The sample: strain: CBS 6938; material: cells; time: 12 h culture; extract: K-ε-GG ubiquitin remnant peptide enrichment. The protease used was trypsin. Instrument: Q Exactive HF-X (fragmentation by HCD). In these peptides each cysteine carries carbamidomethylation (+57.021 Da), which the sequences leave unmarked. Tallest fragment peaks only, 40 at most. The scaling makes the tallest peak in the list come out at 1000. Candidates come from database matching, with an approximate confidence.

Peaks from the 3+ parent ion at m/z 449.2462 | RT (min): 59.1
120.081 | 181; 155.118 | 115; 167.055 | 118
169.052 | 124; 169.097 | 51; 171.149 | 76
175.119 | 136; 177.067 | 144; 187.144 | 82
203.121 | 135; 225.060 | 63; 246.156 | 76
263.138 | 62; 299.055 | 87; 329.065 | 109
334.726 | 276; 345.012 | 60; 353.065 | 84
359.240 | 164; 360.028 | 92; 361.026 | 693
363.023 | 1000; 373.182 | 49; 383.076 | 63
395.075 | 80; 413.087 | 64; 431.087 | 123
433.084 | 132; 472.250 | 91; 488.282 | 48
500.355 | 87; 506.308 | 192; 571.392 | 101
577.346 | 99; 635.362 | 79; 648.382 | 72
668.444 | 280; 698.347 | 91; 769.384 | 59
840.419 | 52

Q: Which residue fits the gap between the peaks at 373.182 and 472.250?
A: gap=99.068; residue=valine (V); residue mass=99.068

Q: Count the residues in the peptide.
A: Residues: 12.

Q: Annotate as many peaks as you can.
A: 175.119 [y1+], 246.156 [y2+], 359.240 [y3+], 506.308 [y4+], 577.346 [y5+], 648.382 [y6+], 373.182 [b3+], 472.250 [b4+], 698.347 [b6+], 769.384 [b7+], 840.419 [b8+], 120.081 [imm. F]

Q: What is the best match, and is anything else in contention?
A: TDRVPEAAFLAR (99%)